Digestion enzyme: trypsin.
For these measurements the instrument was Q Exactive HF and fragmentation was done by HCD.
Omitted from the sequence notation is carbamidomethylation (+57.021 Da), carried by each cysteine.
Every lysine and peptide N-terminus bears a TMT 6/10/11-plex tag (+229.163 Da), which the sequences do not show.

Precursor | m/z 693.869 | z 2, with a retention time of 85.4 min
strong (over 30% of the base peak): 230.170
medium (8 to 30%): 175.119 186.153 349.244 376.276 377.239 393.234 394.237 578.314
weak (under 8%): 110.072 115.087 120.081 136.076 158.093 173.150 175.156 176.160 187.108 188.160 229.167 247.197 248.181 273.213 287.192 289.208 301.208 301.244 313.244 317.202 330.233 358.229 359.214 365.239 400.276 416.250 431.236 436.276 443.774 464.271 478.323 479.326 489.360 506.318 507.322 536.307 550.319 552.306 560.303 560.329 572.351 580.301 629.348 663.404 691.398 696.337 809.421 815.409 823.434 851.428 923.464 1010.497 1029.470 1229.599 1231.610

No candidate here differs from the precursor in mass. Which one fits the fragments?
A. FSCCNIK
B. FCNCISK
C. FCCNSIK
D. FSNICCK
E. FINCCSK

D, that is, FSNICCK.

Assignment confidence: 99%
Fragment matches: 120.081: imm(F) | 230.170: tag ion | 349.244: a1 | 376.276: y1 | 377.239: b1 | 436.276: a2 | 464.271: b2 | 536.307: y2 | 550.319: a3 | 560.303: b3-H2O | 578.314: b3 | 663.404: a4 | 691.398: b4 | 696.337: y3 | 809.421: y4 | 823.434: a5 | 851.428: b5 | 923.464: y5 | 1010.497: y6